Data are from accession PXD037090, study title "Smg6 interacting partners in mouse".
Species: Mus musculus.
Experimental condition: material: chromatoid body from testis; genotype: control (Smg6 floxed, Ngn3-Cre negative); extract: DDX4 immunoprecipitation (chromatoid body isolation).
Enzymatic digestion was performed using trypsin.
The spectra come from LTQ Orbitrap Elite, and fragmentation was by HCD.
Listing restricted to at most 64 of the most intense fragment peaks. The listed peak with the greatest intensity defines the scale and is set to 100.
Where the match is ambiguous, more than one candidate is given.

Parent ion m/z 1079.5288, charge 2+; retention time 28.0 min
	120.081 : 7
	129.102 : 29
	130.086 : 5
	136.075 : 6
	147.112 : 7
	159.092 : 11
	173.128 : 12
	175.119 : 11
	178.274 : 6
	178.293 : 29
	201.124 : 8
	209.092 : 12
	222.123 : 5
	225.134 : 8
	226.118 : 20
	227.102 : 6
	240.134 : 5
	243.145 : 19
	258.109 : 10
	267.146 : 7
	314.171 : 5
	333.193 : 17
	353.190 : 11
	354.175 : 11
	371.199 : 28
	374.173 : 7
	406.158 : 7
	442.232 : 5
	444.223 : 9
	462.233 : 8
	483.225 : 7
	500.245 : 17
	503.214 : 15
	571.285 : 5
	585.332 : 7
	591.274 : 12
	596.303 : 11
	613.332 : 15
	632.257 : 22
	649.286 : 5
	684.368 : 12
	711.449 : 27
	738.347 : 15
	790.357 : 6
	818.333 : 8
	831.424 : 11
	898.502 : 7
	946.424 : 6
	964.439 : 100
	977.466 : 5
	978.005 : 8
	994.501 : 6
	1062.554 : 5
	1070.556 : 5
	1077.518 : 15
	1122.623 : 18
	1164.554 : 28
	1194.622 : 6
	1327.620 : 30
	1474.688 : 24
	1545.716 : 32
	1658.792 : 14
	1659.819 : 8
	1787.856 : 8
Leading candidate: NKQEIAFYSLPEFEEWK - 99%
Theoretical neutral mass: 2157.0419 Da; Intensity explained: 82%; Backbone bonds with an ion: 14 of 16; Protein's organism: Mus musculus; Precursor neutral mass: 2157.043 Da; Stretches of unproven order: N1-K2, P11-E12
Peak annotations: 120.081 is immonium F | 129.102 is y1-H2O | 130.086 is y1-NH3 | 136.075 is immonium Y | 147.112 is y1 | 159.092 is immonium W | 173.128 is internal-SL-CO | 201.124 is internal-SL | 209.092 is internal-PE-H2O | 225.134 is b2-H2O | 226.118 is b2-NH3 | 227.102 is internal-PE | 243.145 is b2 | 258.109 is internal-QE | 314.171 is internal-EIA | 333.193 is y2 | 353.190 is b3-H2O | 354.175 is b3-NH3 | 371.199 is b3 | 374.173 is internal-PEF | 406.158 is internal-EFE | 442.232 is internal-QEIA | 444.223 is y3-H2O | 462.233 is y3 | 483.225 is b4-NH3 | 500.245 is b4 | 503.214 is internal-PEFE | 585.332 is a5 | 591.274 is y4 | 596.303 is b5-NH3 | 613.332 is b5 | 632.257 is internal-PEFEE | 684.368 is b6 | 738.347 is y5 | 818.333 is internal-PEFEEW | 831.424 is b7 | 946.424 is y7-H2O | 964.439 is y7 | 977.466 is b8-NH3 | 994.501 is b8 | 1077.518 is y8 | 1164.554 is y9 | 1194.622 is b10 | 1327.620 is y10 | 1474.688 is y11 | 1545.716 is y12 | 1658.792 is y13 | 1787.856 is y14